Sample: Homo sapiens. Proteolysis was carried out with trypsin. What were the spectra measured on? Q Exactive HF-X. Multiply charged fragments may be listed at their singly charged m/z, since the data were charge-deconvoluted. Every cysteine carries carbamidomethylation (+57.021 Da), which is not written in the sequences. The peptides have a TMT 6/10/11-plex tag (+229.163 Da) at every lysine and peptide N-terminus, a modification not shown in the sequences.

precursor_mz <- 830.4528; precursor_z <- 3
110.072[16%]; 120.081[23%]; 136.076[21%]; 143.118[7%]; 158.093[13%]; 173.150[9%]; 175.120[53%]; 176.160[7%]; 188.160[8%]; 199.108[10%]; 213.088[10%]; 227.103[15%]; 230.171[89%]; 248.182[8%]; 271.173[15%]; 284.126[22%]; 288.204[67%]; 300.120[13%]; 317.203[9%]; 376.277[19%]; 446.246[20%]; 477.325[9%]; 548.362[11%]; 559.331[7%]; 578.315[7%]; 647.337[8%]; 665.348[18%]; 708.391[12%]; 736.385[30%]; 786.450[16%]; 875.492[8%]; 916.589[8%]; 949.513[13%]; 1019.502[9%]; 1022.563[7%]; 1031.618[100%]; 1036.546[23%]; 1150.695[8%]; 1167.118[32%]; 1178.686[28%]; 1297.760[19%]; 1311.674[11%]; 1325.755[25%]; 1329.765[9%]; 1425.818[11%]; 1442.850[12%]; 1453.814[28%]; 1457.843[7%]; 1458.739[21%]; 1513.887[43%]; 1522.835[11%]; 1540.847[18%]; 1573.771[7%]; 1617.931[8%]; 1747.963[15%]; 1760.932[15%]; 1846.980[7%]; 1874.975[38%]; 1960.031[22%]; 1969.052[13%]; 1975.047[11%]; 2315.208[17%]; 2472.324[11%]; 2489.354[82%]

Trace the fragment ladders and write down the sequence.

Taking the precursor at m/z 830.4528 with its charge of 3+, we get a neutral mass of 2488.337 Da.

From the C-terminus, the y series, with water plus one proton (19.018) as its origin:
y1 175.120: +156.102 = R
y2 288.204: +113.084 = L/I
y? 786.450: +498.246 = a stretch of undetermined residues
y? 949.513: +163.063 = Y
y? 1036.546: +87.033 = S
y? 1311.674: +275.128 = perhaps F + Q (order unknown)
y? 1458.739: +147.065 = F
y? 1573.771: +115.032 = D
Delta (MH+ - last y): 915.57 = a stretch of undetermined residues

Stepping through the b ions from the N-terminus, beginning from a proton (1.007):
b1 317.203: +316.196 = S with the terminal +229.16
b2 446.246: +129.043 = E
b3 559.331: +113.085 = L/I
b4 916.589: +357.258 = K(+229.16)
b5 1031.618: +115.029 = D
b6 1178.686: +147.068 = F
b7 1325.755: +147.069 = F
b8 1453.814: +128.059 = Q
b9 1540.847: +87.033 = S
b11 1760.932: +220.085 = perhaps G + Y (order unknown)
b12 1874.975: +114.043 = N

b 1760.932 plus y 786.450 differs from the neutral mass plus two protons by 57.03 = G
b 1874.975 plus y 288.204 differs from the neutral mass plus two protons by 327.17 = a stretch of undetermined residues

So far the sequence reads SELKDFFQSYGN(327.17 Da)LR, with masses in place of the unread parts. Any L could be I.

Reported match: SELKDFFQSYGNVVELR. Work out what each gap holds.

The gap of 327.17 is VVE, calculated 327.179.
Its calculated mass is 2488.337 Da, and the precursor gives 2488.337.

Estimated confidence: firm, 99%
Peak labels:
* 120.08 = immonium F
* 136.08 = immonium Y
* 158.09 = y1-NH3
* 175.12 = y1
* 230.17 = intact tag
* 288.20 = y2
* 317.20 = b1
* 446.25 = b2
* 559.33 = b3
* 647.34 = y11-H2O²⁺
* 786.45 = y7
* 916.59 = b4
* 949.51 = y8
* 1022.56 = y15²⁺
* 1031.62 = b5
* 1036.55 = y9
* 1150.70 = a6
* 1178.69 = b6
* 1297.76 = a7
* 1311.67 = y11
* 1325.76 = b7
* 1425.82 = a8
* 1453.81 = b8
* 1458.74 = y12
* 1522.84 = b9-H2O
* 1540.85 = b9
* 1573.77 = y13
* 1760.93 = b11
* 1846.98 = a12
* 1874.98 = b12
* 2489.35 = parent